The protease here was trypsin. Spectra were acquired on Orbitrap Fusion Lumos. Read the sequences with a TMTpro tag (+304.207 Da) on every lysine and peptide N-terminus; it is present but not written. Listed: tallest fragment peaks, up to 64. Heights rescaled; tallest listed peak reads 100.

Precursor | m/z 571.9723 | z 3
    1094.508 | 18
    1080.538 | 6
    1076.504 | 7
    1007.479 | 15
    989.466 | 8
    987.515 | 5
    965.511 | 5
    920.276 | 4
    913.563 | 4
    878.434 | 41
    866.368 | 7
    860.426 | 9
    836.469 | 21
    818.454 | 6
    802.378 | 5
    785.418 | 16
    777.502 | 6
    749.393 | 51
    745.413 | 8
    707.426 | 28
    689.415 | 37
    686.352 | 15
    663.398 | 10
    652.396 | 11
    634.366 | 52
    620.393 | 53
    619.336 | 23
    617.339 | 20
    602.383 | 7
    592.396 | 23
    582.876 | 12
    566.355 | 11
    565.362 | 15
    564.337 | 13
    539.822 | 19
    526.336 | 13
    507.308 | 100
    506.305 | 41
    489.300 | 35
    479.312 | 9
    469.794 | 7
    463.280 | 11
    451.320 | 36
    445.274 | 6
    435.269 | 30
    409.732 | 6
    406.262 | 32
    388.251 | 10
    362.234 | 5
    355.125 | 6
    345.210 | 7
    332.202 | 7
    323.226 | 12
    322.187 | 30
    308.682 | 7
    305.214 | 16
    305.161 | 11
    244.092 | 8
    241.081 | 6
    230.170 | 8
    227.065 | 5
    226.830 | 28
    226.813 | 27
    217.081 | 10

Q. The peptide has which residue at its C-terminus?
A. The residue is arginine (R).

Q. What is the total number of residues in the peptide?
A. 12 residues.

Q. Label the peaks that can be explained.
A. y2 +FR = 322.187, y3 +L = 435.269, y4 +A = 506.305, y5 +Q = 634.366, y6 +D = 749.393, y7 +E = 878.434, y8 +E = 1007.479, y9 +S = 1094.508, b1 +T = 406.262, b2 +T = 507.308, b3 +L = 620.393, b4 +S = 707.426, b5 +E = 836.469, b6 +E = 965.511, b7 +D = 1080.538, y2-NH3 = 305.161, y5-NH3 = 617.339, y7-H2O = 860.426, y8-H2O = 989.466, y9-H2O = 1076.504, b2-H2O = 489.300, b3-H2O = 602.383, b4-H2O = 689.415, b5-H2O = 818.454, a2 = 479.312, a3 = 592.396, internal SE = 217.081, internal DQ = 244.092, whole tag = 305.214

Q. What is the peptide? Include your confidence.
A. TTLSEEDQALFR
Conf.: 99%

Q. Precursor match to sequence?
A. The calculated value is m/z 571.9708, and the resulting error is +2.6 ppm.

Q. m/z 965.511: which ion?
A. Assignment for m/z 965.511: b6, i.e. the first 6 residues (TTLSEE), charge 1+.